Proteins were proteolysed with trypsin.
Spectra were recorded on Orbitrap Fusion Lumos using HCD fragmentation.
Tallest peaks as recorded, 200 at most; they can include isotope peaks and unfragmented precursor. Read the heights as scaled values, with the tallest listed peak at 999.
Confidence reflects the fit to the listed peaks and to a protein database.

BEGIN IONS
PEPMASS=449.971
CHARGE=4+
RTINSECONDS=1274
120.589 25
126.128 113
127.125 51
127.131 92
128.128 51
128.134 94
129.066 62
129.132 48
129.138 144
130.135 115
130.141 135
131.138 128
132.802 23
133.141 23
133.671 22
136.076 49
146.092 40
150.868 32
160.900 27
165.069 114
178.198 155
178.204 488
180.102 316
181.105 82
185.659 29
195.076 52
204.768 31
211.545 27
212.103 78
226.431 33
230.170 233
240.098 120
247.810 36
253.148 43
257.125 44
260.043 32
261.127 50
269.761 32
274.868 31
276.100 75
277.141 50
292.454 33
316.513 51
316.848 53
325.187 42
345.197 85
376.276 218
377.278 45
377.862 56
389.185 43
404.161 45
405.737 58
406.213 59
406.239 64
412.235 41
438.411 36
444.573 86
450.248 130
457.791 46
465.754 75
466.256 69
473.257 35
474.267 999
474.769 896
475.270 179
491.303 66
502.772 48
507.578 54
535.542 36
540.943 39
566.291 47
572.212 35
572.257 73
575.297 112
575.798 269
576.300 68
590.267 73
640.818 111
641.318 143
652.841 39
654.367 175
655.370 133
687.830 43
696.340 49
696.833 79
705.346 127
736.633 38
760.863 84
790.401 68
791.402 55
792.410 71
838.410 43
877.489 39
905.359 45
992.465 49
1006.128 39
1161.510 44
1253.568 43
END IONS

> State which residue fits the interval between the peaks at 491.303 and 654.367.
The gap equals 163.064 and corresponds to tyrosine (Y), which has a residue mass of 163.063.

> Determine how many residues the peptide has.
The peptide is 12 residues long.

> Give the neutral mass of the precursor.
1795.855 Da, found by subtracting 1.00728 from the m/z and multiplying the difference by 4.

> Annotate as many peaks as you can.
y5++ 474.27, y5++ isotope 474.77, tag ion 230.17, y1 376.28, y5++ 2nd isotope 475.27, y3 654.37, reporter 129.14, y8++ isotope 641.32, reporter 130.14, y3 isotope 655.37, reporter 131.14, reporter 130.14, reporter 126.13, y7++ 575.30, y8++ 640.82, reporter 128.13, reporter 127.13, y5-NH3++ 465.75, b9++ 572.26, y5-NH3++ isotope 466.26, y2 491.30, y4++ 405.74, y5+++ isotope 316.85, y5+++ 316.51, reporter 127.13, reporter 128.13, b2 261.13, y9-NH3++ 696.34, imm(Y) 136.08, reporter 129.13, y7-H2O++ 566.29, int. M[Oxidation]QQ 404.16, y1 isotope 377.28, b3 389.19, b3-CH4SO 325.19

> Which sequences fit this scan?
IM[Oxidation]QQMSDHRYDK[TMT6plex] (0.99)

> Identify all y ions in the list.
y1, y2, y3, y4, y5, y7 and y8.